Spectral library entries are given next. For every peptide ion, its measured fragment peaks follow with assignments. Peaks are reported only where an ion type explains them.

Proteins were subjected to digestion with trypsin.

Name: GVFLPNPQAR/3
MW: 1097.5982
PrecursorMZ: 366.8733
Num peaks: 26
84.045 52 immonium Q-NH3
86.097 264 immonium L/I
87.056 71 immonium N
120.081 545 immonium F
129.102 999 a2
157.097 78 b2
158.093 26 y1-NH3
175.119 76 y1
184.108 51 PN-CO internal
212.103 214 PN internal
226.118 47 PQ internal
227.624 42 y4-NH3^2
233.165 227 FL-CO internal
236.137 212 y4^2
246.156 113 y2
261.160 38 FL internal
304.166 122 b3
333.173 33 y6-NH3^2
341.684 55 y6^2
357.185 47 y3-NH3
374.215 139 y3
454.243 32 y4-NH3
471.267 571 y4
585.312 54 y5
665.338 36 y6-NH3
682.363 243 y6
Confidence: 99%

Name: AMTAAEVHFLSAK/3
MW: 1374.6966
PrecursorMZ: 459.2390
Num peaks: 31
102.056 95 immonium E
104.053 169 immonium M
110.072 442 immonium H
120.081 999 immonium F
129.103 584 y1-H2O
130.087 509 y1-NH3
143.082 100 AA internal
145.098 784 TA-CO internal
147.113 595 y1
155.082 160 TA-H2O internal
173.092 529 TA internal
175.090 976 a2
200.140 103 y2-H2O
201.087 224 AE internal
203.086 223 b2
218.150 114 y2
244.130 223 TAA internal
285.135 98 HF internal
305.182 286 y3
351.701 160 y6^2
373.172 160 TAAE internal
401.235 107 y7^2
418.267 228 y4
501.276 383 y9^2
536.796 200 y10^2
565.336 347 y5
587.319 268 y11^2
702.395 525 y6
801.463 253 y7
930.503 209 y8
1001.543 330 y9
Confidence: 99%